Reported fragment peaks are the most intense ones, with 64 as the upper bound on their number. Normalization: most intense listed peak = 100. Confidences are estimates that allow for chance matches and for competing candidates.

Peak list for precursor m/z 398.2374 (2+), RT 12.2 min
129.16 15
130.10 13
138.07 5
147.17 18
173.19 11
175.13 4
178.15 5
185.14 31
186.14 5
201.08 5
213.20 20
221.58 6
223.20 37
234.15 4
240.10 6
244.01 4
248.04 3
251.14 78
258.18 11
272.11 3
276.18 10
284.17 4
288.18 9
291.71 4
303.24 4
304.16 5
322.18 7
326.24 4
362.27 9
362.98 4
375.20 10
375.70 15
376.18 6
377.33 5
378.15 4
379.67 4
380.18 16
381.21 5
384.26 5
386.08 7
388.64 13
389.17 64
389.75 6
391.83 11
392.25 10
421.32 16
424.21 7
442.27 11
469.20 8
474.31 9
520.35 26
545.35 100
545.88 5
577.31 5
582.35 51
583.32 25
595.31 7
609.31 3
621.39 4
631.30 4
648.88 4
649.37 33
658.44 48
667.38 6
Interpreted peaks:
y5	545.35
b2	251.14
p-H2O^2	389.17
y6	658.44
a2	223.20
b6	649.37
b5	520.35
y1	147.17
b4	421.32
y1-H2O	129.16
y2-H2O	258.18
y3	375.20
y2	276.18
y4	474.31
b3	322.18
b3-H2O	304.16
a6	621.39
b6-H2O	631.30
Candidate: HLAVVEK [0.99]
PTMs: none; Calculated mass: 794.4650 Da; Precursor mass error: -6.0 ppm; Share of listed intensity explained: 55%; Cleavages seen: 6 of 6; Source protein: Vacuolar protein sorting-associated protein 45 (AB1Y20_012903, A0AB34IJQ6); Organism: Prymnesium parvum

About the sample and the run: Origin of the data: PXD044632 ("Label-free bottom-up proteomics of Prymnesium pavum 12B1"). Biological source: Prymnesium parvum. Digestion of the proteins employed trypsin. Fragmentation by CID; spectra measured on Orbitrap Fusion. Fragments were measured at unit resolution, so match them within 0.5 m/z.